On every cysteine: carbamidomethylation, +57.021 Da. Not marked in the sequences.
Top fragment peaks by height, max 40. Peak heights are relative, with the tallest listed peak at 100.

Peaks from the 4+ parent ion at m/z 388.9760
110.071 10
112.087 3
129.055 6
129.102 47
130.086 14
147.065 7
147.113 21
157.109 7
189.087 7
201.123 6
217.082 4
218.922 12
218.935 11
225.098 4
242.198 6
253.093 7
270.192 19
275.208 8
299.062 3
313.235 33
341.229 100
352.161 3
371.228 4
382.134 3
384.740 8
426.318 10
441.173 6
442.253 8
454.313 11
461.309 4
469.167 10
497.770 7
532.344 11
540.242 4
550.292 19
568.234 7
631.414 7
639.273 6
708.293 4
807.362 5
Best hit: RLAISEDHVASVKK, 0.99
Mods: none
Chemical formula: C67H117N21O21
Precursor mass error: +1.0 ppm
Bonds covered: 10 of 13
Protein match: Echinoderm microtubule-associated protein-like 4 (Eml4, Q3UMY5)
Residues: 51-64
Taxon: Mus musculus
Observed mass: 1551.875 Da
Order not shown by the fragments: R1-L2, S5-E6, S11-V12
Assignments:
110.071 10 imm. H
112.087 3 imm. R-17
129.055 6 ?
129.102 47 y1-18
130.086 14 y1-17
147.065 7 ?
147.113 21 y1
157.109 7 ?
189.087 7 SE-28 internal
201.123 6 IS internal
217.082 4 SE internal
218.922 12 ?
218.935 11 ?
225.098 4 DH-28 internal
242.198 6 a2
253.093 7 DH internal
270.192 19 b2
275.208 8 y2
299.062 3 ?
313.235 33 a3
341.229 100 b3
352.161 3 DHV internal
371.228 4 ?
382.134 3 EDH internal
384.740 8 y7^2+
426.318 10 a4
441.173 6 ?
442.253 8 y8^2+
454.313 11 b4
461.309 4 y4
469.167 10 SEDH internal
497.770 7 y9-18^2+
532.344 11 y5
540.242 4 ?
550.292 19 y10^2+
568.234 7 ?
631.414 7 y6
639.273 6 ?
708.293 4 ?
807.362 5 ?

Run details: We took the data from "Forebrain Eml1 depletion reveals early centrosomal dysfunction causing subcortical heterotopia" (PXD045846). Organism of origin: Mus musculus. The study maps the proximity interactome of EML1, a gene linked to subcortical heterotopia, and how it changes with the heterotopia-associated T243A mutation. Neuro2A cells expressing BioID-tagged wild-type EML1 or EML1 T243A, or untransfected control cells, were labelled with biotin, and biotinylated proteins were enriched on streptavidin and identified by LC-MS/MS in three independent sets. Conditions of this sample: strain: Neuro2A; material: cells; genotype: BioID-EML1 wild type; treatment: biotin; dose: 0.05 mM; extract: streptavidin pull-down of biotinylated proteins. Digested with trypsin. Fragmentation was carried out by HCD, with Q Exactive as the instrument.